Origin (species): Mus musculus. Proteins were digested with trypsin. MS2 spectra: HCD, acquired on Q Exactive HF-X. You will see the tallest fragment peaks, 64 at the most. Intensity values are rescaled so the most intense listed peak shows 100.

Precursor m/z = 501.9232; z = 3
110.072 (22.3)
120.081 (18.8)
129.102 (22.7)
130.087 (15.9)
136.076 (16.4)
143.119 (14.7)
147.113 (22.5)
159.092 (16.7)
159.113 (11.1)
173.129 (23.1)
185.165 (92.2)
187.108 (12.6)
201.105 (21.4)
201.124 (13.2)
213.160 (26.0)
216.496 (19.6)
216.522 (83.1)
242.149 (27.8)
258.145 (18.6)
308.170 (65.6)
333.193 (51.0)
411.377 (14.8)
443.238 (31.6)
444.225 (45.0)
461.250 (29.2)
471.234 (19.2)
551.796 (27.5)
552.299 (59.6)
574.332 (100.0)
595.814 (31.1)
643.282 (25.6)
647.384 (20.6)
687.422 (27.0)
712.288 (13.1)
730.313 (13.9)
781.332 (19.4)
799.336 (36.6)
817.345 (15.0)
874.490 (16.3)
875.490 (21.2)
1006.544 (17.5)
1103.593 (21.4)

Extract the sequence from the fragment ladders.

A neutral mass of 1502.748 Da follows from the precursor at m/z 501.9232 with charge 3+.

Stepping through the y ions from the C-terminus, beginning from water plus a proton (19.018):
y1 147.113: +128.095 = K
y2 333.193: +186.080 = W
y3 461.250: +128.057 = Q
y4 574.332: +113.082 = L/I
y5 687.422: +113.090 = L/I
Going from the last y ion to the whole peptide (MH+): 816.33 = a gap, left open

The b ions, taken from the N-terminus, build up from a proton (1.007):
b? 308.170: +307.163 = a gap, left open
b? 471.234: +163.064 = Y
b? 643.282: +172.048 = a gap that may be D + G (this step gives no order)
b? 730.313: +87.031 = S
b? 817.345: +87.032 = S

Together the steps give [307.163 Da]Y[172.048 Da]SSLLQWK, with each open stretch written as its mass. Each L may be isoleucine.

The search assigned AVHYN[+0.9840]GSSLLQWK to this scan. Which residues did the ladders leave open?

307.163 Da is AVH, whose residues add up to 307.164.
172.048 Da is N[+0.9840]G, whose residues add up to 172.048.
The peptide's calculated mass is 1502.752 Da.

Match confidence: 95%
Identified fragments: y1 147.113, y2 333.193, y3 461.250, y4 574.332, y5 687.422, b3 308.170, b4 471.234, b6 643.282, b7 730.313, b8 817.345, y1-H2O 129.102, y1-NH3 130.087, y3-H2O 443.238, y3-NH3 444.225, b8-H2O 799.336, a2 143.119, internal SL-CO 173.129, internal SL 201.124, internal LQ 242.149, immonium H 110.072, immonium Y 136.076, immonium W 159.092